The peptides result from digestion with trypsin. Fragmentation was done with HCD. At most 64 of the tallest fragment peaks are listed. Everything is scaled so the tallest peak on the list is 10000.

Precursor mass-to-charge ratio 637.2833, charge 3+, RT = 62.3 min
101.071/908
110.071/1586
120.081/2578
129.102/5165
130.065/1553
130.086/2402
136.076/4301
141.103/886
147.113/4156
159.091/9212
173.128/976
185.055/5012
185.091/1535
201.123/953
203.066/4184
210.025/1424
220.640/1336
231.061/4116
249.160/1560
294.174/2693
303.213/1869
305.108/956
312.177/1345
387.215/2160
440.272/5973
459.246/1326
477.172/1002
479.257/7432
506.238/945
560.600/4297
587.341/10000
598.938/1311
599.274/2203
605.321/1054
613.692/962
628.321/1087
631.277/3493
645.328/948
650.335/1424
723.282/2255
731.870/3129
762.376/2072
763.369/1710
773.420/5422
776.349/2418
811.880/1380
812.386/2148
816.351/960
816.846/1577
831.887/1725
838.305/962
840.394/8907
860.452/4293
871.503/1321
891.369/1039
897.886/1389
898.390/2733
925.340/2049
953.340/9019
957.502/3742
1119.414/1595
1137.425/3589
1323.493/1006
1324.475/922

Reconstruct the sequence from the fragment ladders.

The neutral mass is 1908.828 Da for the 3+ precursor at m/z 637.2833.

y ladder as read from the C-terminus, with water plus a proton (19.018) as the base:
y1 147.113: +128.095 = K
y2 303.213: +156.100 = R
y3 440.272: +137.059 = H
y4 587.341: +147.069 = F
y5 773.420: +186.079 = W
y6 860.452: +87.032 = S
y7 957.502: +97.050 = P
From the final y ion to the full peptide (MH+): 952.33 = a gap, not read here

b series, read from the N-terminus, beginning at a proton (1.007):
b2 231.061: +230.054 = tentatively D + D
b? 953.340: +722.279 = a gap, not read here
b? 1137.425: +184.085 = a gap, perhaps P + S
b? 1323.493: +186.068 = W

Result: [gap 230.054][gap 722.279]PSWFHRK, incomplete where a mass is shown.

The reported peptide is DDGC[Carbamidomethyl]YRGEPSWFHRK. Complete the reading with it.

- DD: calculated 230.054, observed 230.054
- GC[Carbamidomethyl]YRGE: calculated 722.281, observed 722.279
Total: 1908.833 Da calculated, 1908.828 Da from the precursor.

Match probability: 99%
Peak labels:
ion	m/z
imm H	110.071
imm F	120.081
y1-H2O	129.102
y1-NH3	130.086
imm Y	136.076
y1	147.113
imm W	159.091
PS internal	185.091
a2	203.066
y3^2	220.640
b2	231.061
y4^2	294.174
y2	303.213
y5^2	387.215
y3	440.272
b8^2	477.172
y7^2	479.257
YRGE internal	506.238
y13^3	560.600
y4	587.341
y14^3	598.938
y14^3 isotope	599.274
precursor-H2O^3	631.277
y10^2	650.335
y11^2	731.870
y5	773.420
y12^2	811.880
y12^2 isotope	812.386
y13-NH3^2	831.887
y13^2	840.394
y6	860.452
a8	925.340
b8	953.340
y7	957.502
b10-H2O	1119.414
b10	1137.425
b11	1323.493